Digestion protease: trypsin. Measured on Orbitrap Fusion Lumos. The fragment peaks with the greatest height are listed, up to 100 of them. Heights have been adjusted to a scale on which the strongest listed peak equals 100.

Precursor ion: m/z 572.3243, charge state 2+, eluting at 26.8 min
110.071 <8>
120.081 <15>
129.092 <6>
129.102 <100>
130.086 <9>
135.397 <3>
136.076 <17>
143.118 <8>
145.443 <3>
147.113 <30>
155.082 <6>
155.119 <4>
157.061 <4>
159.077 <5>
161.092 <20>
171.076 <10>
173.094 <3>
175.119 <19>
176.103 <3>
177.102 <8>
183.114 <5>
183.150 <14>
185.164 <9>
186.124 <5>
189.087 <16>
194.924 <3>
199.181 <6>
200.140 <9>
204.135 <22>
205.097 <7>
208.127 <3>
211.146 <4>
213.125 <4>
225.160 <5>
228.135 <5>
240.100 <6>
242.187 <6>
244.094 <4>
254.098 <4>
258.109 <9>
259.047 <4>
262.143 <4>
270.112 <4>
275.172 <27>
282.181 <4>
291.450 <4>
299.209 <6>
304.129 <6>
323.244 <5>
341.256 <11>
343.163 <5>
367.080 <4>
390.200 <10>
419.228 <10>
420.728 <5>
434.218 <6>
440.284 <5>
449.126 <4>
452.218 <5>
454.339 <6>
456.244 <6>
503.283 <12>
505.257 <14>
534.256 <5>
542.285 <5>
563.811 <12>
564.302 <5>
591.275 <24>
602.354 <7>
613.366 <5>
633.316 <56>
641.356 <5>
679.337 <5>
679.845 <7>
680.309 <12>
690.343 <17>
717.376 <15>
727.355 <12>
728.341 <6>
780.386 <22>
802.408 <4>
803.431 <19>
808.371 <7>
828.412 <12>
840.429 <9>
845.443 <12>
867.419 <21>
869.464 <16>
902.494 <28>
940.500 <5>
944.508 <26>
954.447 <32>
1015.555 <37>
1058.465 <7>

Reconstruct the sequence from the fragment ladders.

In neutral form, the 2+ precursor at m/z 572.3243 has a mass of 1142.634 Da.

With water plus a proton (19.018) as the starting point, the y ladder from the C-terminus reads:
y1 147.113: +128.095 = K
y2 204.135: +57.022 = G
y3 275.172: +71.037 = A
y4 390.200: +115.028 = D
y5 503.283: +113.083 = L/I
y6 602.354: +99.071 = V
y7 717.376: +115.022 = D
y8 845.443: +128.067 = Q
y9 944.508: +99.065 = V
y10 1015.555: +71.047 = A
From the final y ion to the whole peptide (MH+): 128.09 = K

b ions: N-terminus first, starting mass one proton (1.007):
b2 200.140: +199.133 = a mass that would fit A + K
b3 299.209: +99.069 = V
b? 641.356: +342.147 = unidentified residues
b? 869.464: +228.108 = a mass that would fit D + L/I, or E + V, or M + P
b? 940.500: +71.036 = A
Subtracting water and the last b ion from MH+: 185.13 = a mass that would fit G + K

The matched sequence, KAVQDVLDAGK, has a theoretical mass of 1142.630 Da. The mass differences alone cannot distinguish L from I.

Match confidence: 99%
Labelled peaks: y1 (147.11), y2 (204.14), y3 (275.17), y4 (390.20), y5 (503.28), y6 (602.35), y7 (717.38), y8 (845.44), y9 (944.51), y10 (1015.56), b2 (200.14), b3 (299.21), b6 (641.36), b8 (869.46), b9 (940.50), y1-H2O (129.10), y1-NH3 (130.09), y2-H2O (186.12), y8-NH3 (828.41), b2-NH3 (183.11), b3-NH3 (282.18), a6 (613.37), precursor-NH3++ (563.81), int(DAG) (244.09), int(VQD) (343.16), int(QDVL) (456.24)